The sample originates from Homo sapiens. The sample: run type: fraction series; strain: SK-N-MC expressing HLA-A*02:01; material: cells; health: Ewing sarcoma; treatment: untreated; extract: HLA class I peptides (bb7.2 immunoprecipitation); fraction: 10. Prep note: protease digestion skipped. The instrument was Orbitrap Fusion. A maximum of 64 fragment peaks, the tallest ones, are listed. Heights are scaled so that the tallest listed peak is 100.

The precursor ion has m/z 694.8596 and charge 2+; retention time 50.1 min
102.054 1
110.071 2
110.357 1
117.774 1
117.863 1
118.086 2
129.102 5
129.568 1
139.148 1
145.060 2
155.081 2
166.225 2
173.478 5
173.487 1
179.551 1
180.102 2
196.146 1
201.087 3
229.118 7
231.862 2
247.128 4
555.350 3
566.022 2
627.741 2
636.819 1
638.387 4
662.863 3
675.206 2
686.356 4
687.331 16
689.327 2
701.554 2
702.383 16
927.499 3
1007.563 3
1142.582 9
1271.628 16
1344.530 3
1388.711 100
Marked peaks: 102.054 [imm E], 118.086 [y1], 229.118 [y2-H2O], 247.128 [y2], 555.350 [b5], 638.387 [b6-CH4SO], 662.863 [precursor-CH4SO^2], 687.331 [y8], 702.383 [b6], 927.499 [b9], 1142.582 [b12], 1271.628 [b13], 1388.711 [precursor]
Plausible peptides:
- KIAELM[+15.9949]PGASGAEV	very likely, 90%
Modifications: oxidation on M6; Molecular formula: C59H101N15O21S; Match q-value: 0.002; Order not fixed by the main ion series: K1-L5, P7-A9, S10-A12